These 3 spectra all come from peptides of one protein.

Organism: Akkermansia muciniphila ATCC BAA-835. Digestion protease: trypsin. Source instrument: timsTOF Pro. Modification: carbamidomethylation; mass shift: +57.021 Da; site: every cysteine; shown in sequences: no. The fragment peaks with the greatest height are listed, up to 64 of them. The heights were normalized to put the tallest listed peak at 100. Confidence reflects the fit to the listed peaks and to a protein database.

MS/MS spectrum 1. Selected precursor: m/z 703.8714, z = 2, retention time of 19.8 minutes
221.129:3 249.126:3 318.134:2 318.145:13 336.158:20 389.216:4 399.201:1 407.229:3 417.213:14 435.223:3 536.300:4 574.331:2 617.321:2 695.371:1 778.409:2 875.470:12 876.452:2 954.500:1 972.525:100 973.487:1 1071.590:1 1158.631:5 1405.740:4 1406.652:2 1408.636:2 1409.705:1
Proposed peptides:
- TFSVPPGFQSALR: very high, 99%
Fragment assignments: 574.331 y5 | 778.409 y7 | 875.470 y8 | 972.525 y9 | 1071.590 y10 | 536.300 y10^2 | 1158.631 y11 | 249.126 b2 | 336.158 b3 | 435.223 b4 | 954.500 y9-H2O | 318.145 b3-H2O | 417.213 b4-H2O | 221.129 a2 | 407.229 a4 | 695.371 parent-NH3^2 | 399.201 PPGF internal

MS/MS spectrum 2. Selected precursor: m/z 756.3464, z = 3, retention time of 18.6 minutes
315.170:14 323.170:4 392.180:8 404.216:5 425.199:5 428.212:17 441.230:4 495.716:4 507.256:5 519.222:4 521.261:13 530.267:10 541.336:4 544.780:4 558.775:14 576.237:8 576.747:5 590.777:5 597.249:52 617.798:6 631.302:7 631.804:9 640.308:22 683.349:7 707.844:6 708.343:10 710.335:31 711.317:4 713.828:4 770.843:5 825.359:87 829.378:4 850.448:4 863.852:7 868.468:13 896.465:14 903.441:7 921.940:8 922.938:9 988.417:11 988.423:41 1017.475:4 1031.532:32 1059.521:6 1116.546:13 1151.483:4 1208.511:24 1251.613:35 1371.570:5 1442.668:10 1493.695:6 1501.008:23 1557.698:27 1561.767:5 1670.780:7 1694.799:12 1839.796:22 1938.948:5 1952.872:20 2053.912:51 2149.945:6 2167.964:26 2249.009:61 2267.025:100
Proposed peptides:
- VNTLLHM(+15.99)AYGYYDLGDYDK: very high, 99%
Fragment assignments: 425.199 y3 | 597.249 y5 | 710.335 y6 | 825.359 y7 | 988.423 y8 | 1151.483 y9 | 576.237 y9^2 | 1208.511 y10 | 1371.570 y11 | 863.852 y14^2 | 1839.796 y15 | 1952.872 y16 | 2053.912 y17 | 2167.964 y18 | 315.170 b3 | 541.336 b5 | 896.465 b8 | 1059.521 b9 | 530.267 b9^2 | 1116.546 b10 | 558.775 b10^2 | 640.308 b11^2 | 1442.668 b12 | 1557.698 b13 | 1670.780 b14 | 2149.945 y18-H2O | 404.216 b7-H2O^2 | 521.261 b9-H2O^2 | 631.302 b11-H2O^2 | 631.804 b11-NH3^2 | 1493.695 b13-CH4SO | 770.843 b13-NH3^2 | 868.468 a8 | 1031.532 a9 | 2267.025 parent | 392.180 YDL internal

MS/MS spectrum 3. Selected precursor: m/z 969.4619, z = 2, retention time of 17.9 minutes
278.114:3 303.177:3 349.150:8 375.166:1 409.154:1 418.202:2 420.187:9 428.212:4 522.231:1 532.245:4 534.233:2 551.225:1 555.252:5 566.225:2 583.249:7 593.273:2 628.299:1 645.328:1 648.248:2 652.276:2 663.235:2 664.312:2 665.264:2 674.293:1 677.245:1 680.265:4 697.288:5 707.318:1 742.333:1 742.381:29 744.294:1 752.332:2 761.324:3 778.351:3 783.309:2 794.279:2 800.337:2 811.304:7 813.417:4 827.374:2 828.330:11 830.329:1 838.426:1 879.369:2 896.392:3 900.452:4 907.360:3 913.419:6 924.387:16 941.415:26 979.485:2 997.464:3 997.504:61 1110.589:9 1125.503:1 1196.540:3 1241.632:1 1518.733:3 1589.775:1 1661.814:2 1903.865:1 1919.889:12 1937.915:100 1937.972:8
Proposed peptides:
- YNAAYNMLPSAPINDQR: very high, 99%
Fragment assignments: 303.177 y2 | 418.202 y3 | 532.245 y4 | 645.328 y5 | 742.381 y6 | 813.417 y7 | 900.452 y8 | 997.504 y9 | 1110.589 y10 | 1241.632 y11 | 1518.733 y13 | 1589.775 y14 | 278.114 b2 | 349.150 b3 | 420.187 b4 | 583.249 b5 | 697.288 b6 | 828.330 b7 | 941.415 b8 | 1125.503 b10 | 1196.540 b11 | 628.299 y5-NH3 | 979.485 y9-H2O | 566.225 b5-NH3 | 680.265 b6-NH3 | 811.304 b7-NH3 | 924.387 b8-NH3 | 555.252 a5 | 800.337 a7 | 913.419 a8 | 1937.915 parent | 409.154 YNM internal

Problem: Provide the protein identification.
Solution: Type II and III secretion system protein (Amuc_1098, B2UR39).

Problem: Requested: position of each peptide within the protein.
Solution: YNAAYNMLPSAPINDQR (94-110), VNTLLHMAYGYYDLGDYDK (184-202), TFSVPPGFQSALR (425-437).

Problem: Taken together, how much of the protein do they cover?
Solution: 5% of the sequence (49 out of 907 residues).